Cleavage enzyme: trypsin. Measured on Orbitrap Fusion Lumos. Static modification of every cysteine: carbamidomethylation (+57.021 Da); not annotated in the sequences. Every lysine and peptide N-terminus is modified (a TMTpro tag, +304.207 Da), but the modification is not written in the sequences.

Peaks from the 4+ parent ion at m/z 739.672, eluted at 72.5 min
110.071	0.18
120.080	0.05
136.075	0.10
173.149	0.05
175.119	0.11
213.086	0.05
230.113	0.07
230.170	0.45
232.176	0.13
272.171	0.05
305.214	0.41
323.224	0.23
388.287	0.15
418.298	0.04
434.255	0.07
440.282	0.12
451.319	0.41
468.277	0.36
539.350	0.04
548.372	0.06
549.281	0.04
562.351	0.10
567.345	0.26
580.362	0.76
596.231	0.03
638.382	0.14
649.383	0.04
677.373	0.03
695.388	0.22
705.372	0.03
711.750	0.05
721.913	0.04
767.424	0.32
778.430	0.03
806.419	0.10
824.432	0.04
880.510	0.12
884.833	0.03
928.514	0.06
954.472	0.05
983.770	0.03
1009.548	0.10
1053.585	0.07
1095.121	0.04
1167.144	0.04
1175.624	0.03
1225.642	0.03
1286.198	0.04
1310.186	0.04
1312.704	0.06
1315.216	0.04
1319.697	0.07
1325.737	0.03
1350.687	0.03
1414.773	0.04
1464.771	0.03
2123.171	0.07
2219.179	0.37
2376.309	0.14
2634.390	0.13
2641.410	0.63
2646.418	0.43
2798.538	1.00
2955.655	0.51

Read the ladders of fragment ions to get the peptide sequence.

Converting the precursor at m/z 739.672 (4+) to neutral mass gives 2954.659 Da.

y fragments, read from the C-terminus, starting with one water and one proton (19.018):
y1 451.319: +432.301 = K(+304.21)
y2 580.362: +129.043 = E
y3 695.388: +115.026 = perhaps D
y4 824.432: +129.044 = E
From the last y ion up to MH+: 2131.23 = a stretch of undetermined residues

b ions: N-terminus first, starting mass one proton (1.007):
b1 468.277: +467.270 = Y with the terminal +304.21
b2 567.345: +99.068 = V
b3 638.382: +71.037 = A
b4 767.424: +129.042 = E
b5 880.510: +113.086 = L/I
b6 1009.548: +129.038 = E
b? 2376.309: +1366.761 = a stretch of undetermined residues
The last b ion falls 561.35 short of MH+ minus water, which corresponds to a gap that fits E + K(+304.21) (order open)

Across the two ladders, b 1009.548 to the complement of y 824.432: 1122.69 = a stretch of undetermined residues

Together the steps give YVAELE[1122.69 Da]E[115.026 Da]EK, with each open stretch written as its mass. Any L could be I.

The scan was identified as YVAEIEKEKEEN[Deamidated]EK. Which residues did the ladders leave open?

1122.69: K[TMTpro]EK[TMTpro]E, 1122.689 by calculation
115.026: N[Deamidated], 115.027 by calculation
Peptide mass: 2954.659 Da (calculated).

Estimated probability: 99%
Ions assigned:
580.362	y2
2955.655	prec
451.319	y1
305.214	whole tag
468.277	b1
767.424	b4
567.345	b2
695.388	y3
2376.309	b12
638.382	b3
440.282	a1
880.510	b5
806.419	y4-H2O
136.075	Y immonium
1009.548	b6
562.351	y2-H2O
824.432	y4
1095.121	y10^2
539.350	a2
677.373	y3-H2O